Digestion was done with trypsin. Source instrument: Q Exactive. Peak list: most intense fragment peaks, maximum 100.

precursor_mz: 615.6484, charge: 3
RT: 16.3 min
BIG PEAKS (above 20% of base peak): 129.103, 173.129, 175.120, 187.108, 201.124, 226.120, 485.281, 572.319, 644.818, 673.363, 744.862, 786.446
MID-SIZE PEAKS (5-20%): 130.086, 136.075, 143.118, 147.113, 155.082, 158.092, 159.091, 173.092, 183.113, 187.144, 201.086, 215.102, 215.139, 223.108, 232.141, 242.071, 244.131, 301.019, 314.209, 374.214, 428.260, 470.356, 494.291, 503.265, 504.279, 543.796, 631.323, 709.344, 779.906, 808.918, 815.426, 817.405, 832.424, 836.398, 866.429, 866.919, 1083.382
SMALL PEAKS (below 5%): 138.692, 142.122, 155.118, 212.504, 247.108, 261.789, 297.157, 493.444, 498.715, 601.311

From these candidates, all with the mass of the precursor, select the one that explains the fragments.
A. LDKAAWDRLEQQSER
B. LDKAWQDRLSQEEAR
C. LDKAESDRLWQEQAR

Answer: C (LDKAESDRLWQEQAR).

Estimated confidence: almost certain
Assigned peaks: y_1-NH3 (158.09), imm(W) (159.09), y_1 (175.12), a_2 (201.12), y_3 (374.21), b_4 (428.26), y_4 (503.27), y_8^2 (543.80), y_9^2 (601.31), y_5 (631.32), y_10^2 (644.82), y_11^2 (709.34), y_12^2 (744.86), y_13^2 (808.92), y_6 (817.41), y_14^2 (866.43)